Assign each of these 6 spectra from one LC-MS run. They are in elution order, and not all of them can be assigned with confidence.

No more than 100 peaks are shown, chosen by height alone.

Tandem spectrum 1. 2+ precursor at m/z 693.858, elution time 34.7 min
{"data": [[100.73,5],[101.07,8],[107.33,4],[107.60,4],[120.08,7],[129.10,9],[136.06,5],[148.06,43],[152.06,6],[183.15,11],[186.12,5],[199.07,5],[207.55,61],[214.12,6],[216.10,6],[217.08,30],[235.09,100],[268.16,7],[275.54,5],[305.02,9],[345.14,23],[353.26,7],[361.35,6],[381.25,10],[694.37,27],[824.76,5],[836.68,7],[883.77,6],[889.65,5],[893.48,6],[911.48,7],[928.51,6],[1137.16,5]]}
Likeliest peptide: IGPILDNSTLQSE
Estimated probability: 0.90
Alternative assignments: none in contention
Theoretical neutral mass: 1385.7038 Da
Protein match: Serine/threonine-protein phosphatase 2A 65 kDa regulatory subunit A alpha isoform (Ppp2r1a, Q76MZ3)
Taxon: Mus musculus
Interpreted peaks: 101.07 -> imm(Q), 148.06 -> y1+, 216.10 -> internal-QS, 217.08 -> y2-H2O+, 235.09 -> y2+, 268.16 -> b3+, 345.14 -> y3-H2O+, 353.26 -> a4+, 381.25 -> b4+, 893.48 -> b9-H2O+, 911.48 -> b9+

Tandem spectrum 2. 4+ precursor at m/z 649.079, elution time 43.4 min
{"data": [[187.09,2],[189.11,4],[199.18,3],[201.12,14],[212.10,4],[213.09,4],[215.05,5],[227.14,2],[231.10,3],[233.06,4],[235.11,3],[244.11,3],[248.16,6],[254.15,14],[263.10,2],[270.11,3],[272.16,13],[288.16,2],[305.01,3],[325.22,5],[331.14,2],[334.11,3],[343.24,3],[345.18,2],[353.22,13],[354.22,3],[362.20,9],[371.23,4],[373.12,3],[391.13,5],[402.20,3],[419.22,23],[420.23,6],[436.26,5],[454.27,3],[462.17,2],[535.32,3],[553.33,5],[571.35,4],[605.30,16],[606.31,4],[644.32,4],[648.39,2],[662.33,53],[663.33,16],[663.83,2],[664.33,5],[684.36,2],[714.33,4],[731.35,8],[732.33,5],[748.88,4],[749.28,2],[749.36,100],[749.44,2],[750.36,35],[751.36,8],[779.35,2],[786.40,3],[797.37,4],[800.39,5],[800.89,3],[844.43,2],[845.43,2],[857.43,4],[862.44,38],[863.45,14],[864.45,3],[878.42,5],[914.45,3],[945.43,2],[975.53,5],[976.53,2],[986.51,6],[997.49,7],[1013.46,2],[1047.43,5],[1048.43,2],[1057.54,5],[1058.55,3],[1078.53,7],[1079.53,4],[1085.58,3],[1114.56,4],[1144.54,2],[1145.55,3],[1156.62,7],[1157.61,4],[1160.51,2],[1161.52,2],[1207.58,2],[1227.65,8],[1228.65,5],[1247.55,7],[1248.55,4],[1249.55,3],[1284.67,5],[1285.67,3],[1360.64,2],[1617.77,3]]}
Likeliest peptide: VATVSLPRSCAAAGTECLISGWGNTK selected as M+1
Estimated probability: 0.99
Alternative assignments: none in contention
Theoretical neutral mass: 2591.2836 Da
Protein match: Trypsin (P00761)
Taxon: Sus scrofa
Interpreted peaks: 201.12 -> internal-TV, 213.09 -> internal-TE-H2O, 215.05 -> internal-EC-H2O, 231.10 -> internal-TE, 233.06 -> internal-EC, 244.11 -> internal-GW, 248.16 -> y2+, 254.15 -> b3-H2O+, 272.16 -> b3+, 288.16 -> internal-TVS, 331.14 -> internal-SGW, 334.11 -> internal-TEC, 343.24 -> a4+, 345.18 -> y3-NH3+, 353.22 -> b4-H2O+, 354.22 -> b4-H2O+ iso1, 362.20 -> y3+, 371.23 -> b4+, 391.13 -> internal-GTEC, 402.20 -> y4-NH3+, 419.22 -> y4+, 420.23 -> y4+ iso1, 553.33 -> b6-H2O+, 571.35 -> b6+, 605.30 -> y5+, 606.31 -> y24++++, 662.33 -> y6+, 663.33 -> y6+ iso1, 664.33 -> y6+ iso2, 684.36 -> b15-H2O++, 731.35 -> y7-H2O+, 732.33 -> y7-NH3+, 748.88 -> b16-H2O++, 749.36 -> y7+, 750.36 -> y7+ iso1, 751.36 -> y7+ iso2, 800.39 -> b17-H2O++, 800.89 -> b17-H2O++ iso1, 844.43 -> y8-H2O+, 845.43 -> y8-H2O+ iso1, 862.44 -> y8+, 863.45 -> y8+ iso1, 864.45 -> y8+ iso2, 975.53 -> y9+, 976.53 -> y9+ iso1, 1078.53 -> y10+, 1079.53 -> y10+ iso1, 1085.58 -> b11+, 1156.62 -> b12+, 1157.61 -> b12+ iso1, 1207.58 -> y11+, 1227.65 -> b13+, 1228.65 -> b13+ iso1, 1284.67 -> b14+, 1285.67 -> b14+ iso1, 1617.77 -> b17+

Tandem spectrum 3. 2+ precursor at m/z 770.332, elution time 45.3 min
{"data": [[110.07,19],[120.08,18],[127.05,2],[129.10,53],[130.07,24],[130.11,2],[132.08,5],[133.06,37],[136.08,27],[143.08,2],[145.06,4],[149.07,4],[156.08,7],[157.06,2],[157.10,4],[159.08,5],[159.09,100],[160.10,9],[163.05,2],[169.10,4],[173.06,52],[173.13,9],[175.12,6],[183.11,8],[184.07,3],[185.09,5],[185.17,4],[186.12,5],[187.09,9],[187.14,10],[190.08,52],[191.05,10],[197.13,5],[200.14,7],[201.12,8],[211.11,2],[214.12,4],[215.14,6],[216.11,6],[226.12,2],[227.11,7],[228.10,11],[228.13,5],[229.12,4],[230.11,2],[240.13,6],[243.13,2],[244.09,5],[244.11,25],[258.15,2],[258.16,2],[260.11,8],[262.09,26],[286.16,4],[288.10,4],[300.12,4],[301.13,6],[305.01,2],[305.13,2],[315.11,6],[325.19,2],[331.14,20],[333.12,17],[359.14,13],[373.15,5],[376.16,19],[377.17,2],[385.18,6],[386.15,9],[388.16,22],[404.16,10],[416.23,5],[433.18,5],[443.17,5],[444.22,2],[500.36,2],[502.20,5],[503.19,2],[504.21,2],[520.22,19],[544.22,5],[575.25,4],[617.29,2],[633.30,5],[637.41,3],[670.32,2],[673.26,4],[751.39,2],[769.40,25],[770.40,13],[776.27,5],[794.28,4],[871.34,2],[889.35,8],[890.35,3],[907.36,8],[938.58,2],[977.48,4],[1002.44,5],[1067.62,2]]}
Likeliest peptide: SCAAAGTECLISGWGN
Estimated probability: 0.99
Alternative assignments: none in contention
Theoretical neutral mass: 1538.6494 Da
Protein match: Trypsin (P00761)
Taxon: Sus scrofa
Interpreted peaks: 127.05 -> internal-SG-H2O, 133.06 -> y1+, 143.08 -> internal-AA, 145.06 -> internal-SG, 159.08 -> internal-GT, 159.09 -> imm(W), 160.10 -> imm(W) iso1, 163.05 -> a2+, 173.06 -> y2-NH3+, 173.13 -> internal-IS-CO, 183.11 -> internal-IS-H2O, 190.08 -> y2+, 191.05 -> b2+, 201.12 -> internal-IS, 214.12 -> internal-AAA, 216.11 -> internal-GW-CO, 230.11 -> internal-AGT, 240.13 -> internal-ISG-H2O, 244.11 -> internal-GW, 258.15 -> internal-ISG, 262.09 -> b3+, 301.13 -> internal-GWG, 305.13 -> a4+, 315.11 -> b4-H2O+, 331.14 -> internal-SGW, 333.12 -> b4+, 359.14 -> y3-NH3+, 376.16 -> y3+, 377.17 -> y3+ iso1, 386.15 -> b5-H2O+, 388.16 -> internal-SGWG, 404.16 -> b5+, 433.18 -> y4+, 443.17 -> b6-H2O+, 444.22 -> internal-ISGW, 502.20 -> y5-H2O+, 503.19 -> y5-NH3+, 520.22 -> y5+, 544.22 -> b7-H2O+, 633.30 -> y6+, 673.26 -> b8-H2O+, 776.27 -> b9-H2O+, 794.28 -> b9+, 889.35 -> b10-H2O+, 890.35 -> b10-H2O+ iso1, 907.36 -> b10+, 1002.44 -> b11-H2O+

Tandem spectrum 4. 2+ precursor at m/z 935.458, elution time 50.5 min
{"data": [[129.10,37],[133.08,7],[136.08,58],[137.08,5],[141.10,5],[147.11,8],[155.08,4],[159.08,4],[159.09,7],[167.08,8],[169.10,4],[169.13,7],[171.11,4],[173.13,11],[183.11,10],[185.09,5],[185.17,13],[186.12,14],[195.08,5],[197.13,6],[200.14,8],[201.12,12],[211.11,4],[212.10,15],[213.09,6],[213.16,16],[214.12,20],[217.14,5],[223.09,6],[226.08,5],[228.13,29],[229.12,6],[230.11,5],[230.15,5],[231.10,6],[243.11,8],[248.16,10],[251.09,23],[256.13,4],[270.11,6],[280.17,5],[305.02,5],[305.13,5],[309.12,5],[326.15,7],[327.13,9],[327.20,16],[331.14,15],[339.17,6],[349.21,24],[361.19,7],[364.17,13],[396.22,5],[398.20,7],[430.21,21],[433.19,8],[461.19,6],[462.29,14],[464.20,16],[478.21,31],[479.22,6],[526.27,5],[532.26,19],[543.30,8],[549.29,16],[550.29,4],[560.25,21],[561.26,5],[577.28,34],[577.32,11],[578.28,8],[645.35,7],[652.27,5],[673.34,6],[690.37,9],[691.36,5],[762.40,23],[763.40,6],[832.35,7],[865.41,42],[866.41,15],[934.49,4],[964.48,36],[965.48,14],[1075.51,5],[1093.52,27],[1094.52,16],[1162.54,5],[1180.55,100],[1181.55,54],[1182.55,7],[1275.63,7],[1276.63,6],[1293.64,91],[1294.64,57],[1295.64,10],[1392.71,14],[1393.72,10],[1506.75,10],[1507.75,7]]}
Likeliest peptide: FCINVLSEVCGQDITTK
Estimated probability: 0.99
Alternative assignments: none in contention
Theoretical neutral mass: 1868.9012 Da
Protein match: Serine/threonine-protein phosphatase 2A 65 kDa regulatory subunit A alpha isoform (Ppp2r1a, Q76MZ3)
Taxon: Mus musculus
Interpreted peaks: 129.10 -> y1-H2O+, 147.11 -> y1+, 173.13 -> internal-LS-CO, 183.11 -> internal-LS-H2O, 185.17 -> internal-VL-CO, 186.12 -> internal-NV-CO, 200.14 -> internal-IN-CO, 201.12 -> internal-LS, 211.11 -> internal-EV-H2O, 213.16 -> internal-VL, 214.12 -> internal-NV, 223.09 -> a2+, 228.13 -> internal-IN, 229.12 -> internal-EV, 230.15 -> y2-H2O+, 248.16 -> y2+, 251.09 -> b2+, 327.20 -> internal-INV, 331.14 -> internal-CIN, 349.21 -> y3+, 364.17 -> b3+, 430.21 -> internal-CINV, 461.19 -> b4-NH3+, 462.29 -> y4+, 478.21 -> b4+, 479.22 -> b4+ iso1, 549.29 -> a5+, 550.29 -> a5+ iso1, 560.25 -> b5-NH3+, 561.26 -> b5-NH3+ iso1, 577.28 -> b5+, 577.32 -> y5+, 578.28 -> b5+ iso1, 673.34 -> b6-NH3+, 690.37 -> b6+, 691.36 -> b6+ iso1, 762.40 -> y7+, 763.40 -> y7+ iso1, 865.41 -> y8+, 866.41 -> y8+ iso1, 964.48 -> y9+, 965.48 -> y9+ iso1, 1075.51 -> y10-H2O+, 1093.52 -> y10+, 1094.52 -> y10+ iso1, 1162.54 -> y11-H2O+, 1180.55 -> y11+, 1181.55 -> y11+ iso1, 1182.55 -> y11+ iso2, 1275.63 -> y12-H2O+, 1276.63 -> y12-H2O+ iso1, 1293.64 -> y12+, 1294.64 -> y12+ iso1, 1295.64 -> y12+ iso2, 1392.71 -> y13+, 1393.72 -> y13+ iso1, 1506.75 -> y14+, 1507.75 -> y14+ iso1

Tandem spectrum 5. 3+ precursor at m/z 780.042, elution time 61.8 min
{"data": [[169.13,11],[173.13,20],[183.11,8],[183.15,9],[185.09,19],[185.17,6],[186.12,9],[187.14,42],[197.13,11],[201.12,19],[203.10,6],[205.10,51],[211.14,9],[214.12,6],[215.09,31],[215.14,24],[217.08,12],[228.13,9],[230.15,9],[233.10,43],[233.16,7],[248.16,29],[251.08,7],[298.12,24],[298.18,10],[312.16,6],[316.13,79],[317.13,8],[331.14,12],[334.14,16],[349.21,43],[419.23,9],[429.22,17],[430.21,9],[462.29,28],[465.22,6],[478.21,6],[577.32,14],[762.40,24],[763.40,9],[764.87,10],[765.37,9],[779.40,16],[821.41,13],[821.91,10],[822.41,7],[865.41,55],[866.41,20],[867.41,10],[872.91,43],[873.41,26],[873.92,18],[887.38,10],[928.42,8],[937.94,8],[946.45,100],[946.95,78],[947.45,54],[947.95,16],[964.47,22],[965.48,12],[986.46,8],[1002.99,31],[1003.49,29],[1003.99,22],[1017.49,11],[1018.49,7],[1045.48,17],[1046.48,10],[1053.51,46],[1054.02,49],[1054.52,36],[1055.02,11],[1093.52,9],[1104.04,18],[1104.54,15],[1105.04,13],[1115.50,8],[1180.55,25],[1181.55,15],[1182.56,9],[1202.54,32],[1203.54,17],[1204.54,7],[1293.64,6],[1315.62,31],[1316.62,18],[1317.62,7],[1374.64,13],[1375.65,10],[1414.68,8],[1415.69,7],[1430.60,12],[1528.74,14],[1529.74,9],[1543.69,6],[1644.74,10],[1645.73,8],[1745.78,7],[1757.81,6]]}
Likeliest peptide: no reliable match

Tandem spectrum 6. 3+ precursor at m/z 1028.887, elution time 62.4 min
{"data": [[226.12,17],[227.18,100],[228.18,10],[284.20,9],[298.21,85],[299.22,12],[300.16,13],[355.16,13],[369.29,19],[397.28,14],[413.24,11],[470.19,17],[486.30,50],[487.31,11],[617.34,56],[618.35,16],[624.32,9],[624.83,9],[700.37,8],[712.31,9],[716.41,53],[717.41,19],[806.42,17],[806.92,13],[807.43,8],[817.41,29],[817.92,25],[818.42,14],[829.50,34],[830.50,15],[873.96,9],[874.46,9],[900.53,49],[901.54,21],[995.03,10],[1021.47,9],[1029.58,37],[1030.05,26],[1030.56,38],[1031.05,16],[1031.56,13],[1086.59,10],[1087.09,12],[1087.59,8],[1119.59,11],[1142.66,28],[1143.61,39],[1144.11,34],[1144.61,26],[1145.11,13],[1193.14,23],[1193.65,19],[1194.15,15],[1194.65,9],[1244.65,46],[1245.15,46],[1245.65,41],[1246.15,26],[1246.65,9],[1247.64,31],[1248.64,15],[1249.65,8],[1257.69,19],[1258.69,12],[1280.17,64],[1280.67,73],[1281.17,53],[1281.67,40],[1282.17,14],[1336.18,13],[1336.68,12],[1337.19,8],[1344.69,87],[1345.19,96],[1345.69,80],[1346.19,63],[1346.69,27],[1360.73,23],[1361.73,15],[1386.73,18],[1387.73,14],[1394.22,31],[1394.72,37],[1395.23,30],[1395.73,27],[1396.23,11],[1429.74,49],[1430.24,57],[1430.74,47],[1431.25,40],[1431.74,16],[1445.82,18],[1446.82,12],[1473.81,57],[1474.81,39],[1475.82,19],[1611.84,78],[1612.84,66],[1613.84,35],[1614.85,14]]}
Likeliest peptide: none found

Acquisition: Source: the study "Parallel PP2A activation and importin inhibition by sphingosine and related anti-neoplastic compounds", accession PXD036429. The sample analysed here came from Mus musculus. The study identifies protein targets of sphingosine-like anti-cancer compounds (SH-BC-893, FTY720, sphingosine), finding the PP2A scaffold PPP2R1A and several importins. This run belongs to the crosslinking experiments: recombinant PPP2R1A was UV-crosslinked to the photoactivatable probe 893-diazirine and digested with trypsin to map the crosslinked residues. Protein digestion was performed with trypsin. Instrument: Q Exactive HF; fragmentation: HCD.